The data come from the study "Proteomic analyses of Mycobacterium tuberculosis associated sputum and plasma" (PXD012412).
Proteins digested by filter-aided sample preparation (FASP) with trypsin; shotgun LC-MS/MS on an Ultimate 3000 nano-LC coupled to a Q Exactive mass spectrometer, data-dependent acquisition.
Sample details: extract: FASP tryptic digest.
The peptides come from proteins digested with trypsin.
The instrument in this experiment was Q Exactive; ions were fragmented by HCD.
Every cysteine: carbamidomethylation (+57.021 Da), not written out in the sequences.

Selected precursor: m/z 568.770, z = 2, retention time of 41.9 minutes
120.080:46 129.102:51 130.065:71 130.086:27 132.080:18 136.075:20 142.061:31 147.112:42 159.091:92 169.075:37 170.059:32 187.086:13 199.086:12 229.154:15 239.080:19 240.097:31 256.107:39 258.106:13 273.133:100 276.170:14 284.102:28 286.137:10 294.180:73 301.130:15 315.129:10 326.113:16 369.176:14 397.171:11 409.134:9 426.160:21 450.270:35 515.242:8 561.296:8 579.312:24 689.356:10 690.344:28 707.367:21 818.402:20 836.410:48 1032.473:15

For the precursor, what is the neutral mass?
1135.525 Da, obtained as 2 × (m/z − 1.00728).

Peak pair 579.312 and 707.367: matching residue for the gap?
A difference of 128.055 is observed; it matches glutamine (Q), residue mass 128.059.

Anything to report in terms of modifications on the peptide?
The answer is no.

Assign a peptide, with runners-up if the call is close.
  NWEQEGVFK, firm

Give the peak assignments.
| m/z | ion |
|---|---|
| 147.112 | y(1) |
| 294.180 | y(2) |
| 450.270 | y(4) |
| 579.312 | y(5) |
| 707.367 | y(6) |
| 836.410 | y(7) |
| 301.130 | b(2) |
| 129.102 | y(1)-H2O |
| 130.086 | y(1)-NH3 |
| 276.170 | y(2)-H2O |
| 561.296 | y(5)-H2O |
| 689.356 | y(6)-H2O |
| 690.344 | y(6)-NH3 |
| 818.402 | y(7)-H2O |
| 284.102 | b(2)-NH3 |
| 273.133 | a(2) |
| 240.097 | EQ-H2O internal |
| 258.106 | EQ internal |
| 286.137 | EGV internal |
| 315.129 | QEG internal |
| 120.080 | imm(F) |
| 159.091 | imm(W) |